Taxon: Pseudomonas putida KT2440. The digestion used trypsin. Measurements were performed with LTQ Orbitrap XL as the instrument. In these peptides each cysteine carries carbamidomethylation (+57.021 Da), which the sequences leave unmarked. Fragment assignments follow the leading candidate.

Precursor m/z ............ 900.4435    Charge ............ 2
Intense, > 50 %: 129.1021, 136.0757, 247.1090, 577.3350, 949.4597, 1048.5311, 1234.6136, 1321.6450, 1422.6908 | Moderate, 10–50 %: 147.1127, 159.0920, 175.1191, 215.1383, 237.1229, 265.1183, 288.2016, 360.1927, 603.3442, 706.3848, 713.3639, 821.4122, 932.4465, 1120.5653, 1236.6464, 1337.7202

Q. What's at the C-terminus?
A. It is lysine (K).

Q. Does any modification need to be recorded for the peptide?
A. No modification to report.

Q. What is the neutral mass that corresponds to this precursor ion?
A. A neutral mass of 1798.872 Da follows from (m/z − 1.00728) × 2.

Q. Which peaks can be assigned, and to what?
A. 147.1127 [y1], 577.3350 [y5], 706.3848 [y6], 821.4122 [y7], 949.4597 [y8], 1048.5311 [y9], 1234.6136 [y10], 1321.6450 [y11], 1422.6908 [y12], 265.1183 [b2], 129.1021 [y1-H2O], 932.4465 [y8-NH3], 247.1090 [b2-H2O], 360.1927 [b3-H2O], 237.1229 [a2], 215.1383 [int. TL], 136.0757 [imm Y], 159.0920 [imm W]

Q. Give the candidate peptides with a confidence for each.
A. YTLTSWVQDEPFSVK (confidence 0.99)

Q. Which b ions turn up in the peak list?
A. b2.

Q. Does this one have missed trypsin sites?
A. None were missed.